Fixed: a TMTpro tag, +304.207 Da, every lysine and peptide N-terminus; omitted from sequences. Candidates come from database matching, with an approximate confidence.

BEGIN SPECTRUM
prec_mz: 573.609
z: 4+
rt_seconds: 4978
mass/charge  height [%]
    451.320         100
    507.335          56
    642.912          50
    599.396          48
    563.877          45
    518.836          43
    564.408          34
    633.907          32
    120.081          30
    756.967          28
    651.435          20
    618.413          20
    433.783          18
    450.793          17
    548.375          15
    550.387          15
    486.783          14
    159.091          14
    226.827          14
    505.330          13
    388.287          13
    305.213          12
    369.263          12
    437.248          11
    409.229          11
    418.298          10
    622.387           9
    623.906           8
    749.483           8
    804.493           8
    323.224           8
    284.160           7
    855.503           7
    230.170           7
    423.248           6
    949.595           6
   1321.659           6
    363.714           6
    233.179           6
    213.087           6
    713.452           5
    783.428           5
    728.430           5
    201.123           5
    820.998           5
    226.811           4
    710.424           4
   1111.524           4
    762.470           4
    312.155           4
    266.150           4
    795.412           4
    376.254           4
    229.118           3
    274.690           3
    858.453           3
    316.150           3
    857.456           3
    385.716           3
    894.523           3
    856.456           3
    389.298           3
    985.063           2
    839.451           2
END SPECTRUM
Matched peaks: 201.123 [internal-SL]; 229.118 [internal-LD]; 305.213 [intact tag]; 316.150 [internal-SLD]; 369.263 [b1²⁺]; 450.793 [b2²⁺]; 451.320 [y1]; 507.335 [b3²⁺]; 563.877 [b4²⁺]; 564.408 [y2]; 599.396 [b5²⁺]; 633.907 [b6-H2O²⁺]; 642.912 [b6²⁺]; 651.435 [y3]; 756.967 [b8²⁺]; 762.470 [y4-NH3]; 820.998 [b9²⁺]; 855.503 [b10-H2O²⁺]; 894.523 [y5]
Sequences that fit:
1. KYLLASLDQSLK, moderate
2. KYLIASLDQSLK, very low
I/L variants: identical fragment masses.
Neutral mass: 2290.407 Da

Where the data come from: Digestion enzyme: trypsin. Tandem mass spectra were obtained on Orbitrap Fusion Lumos.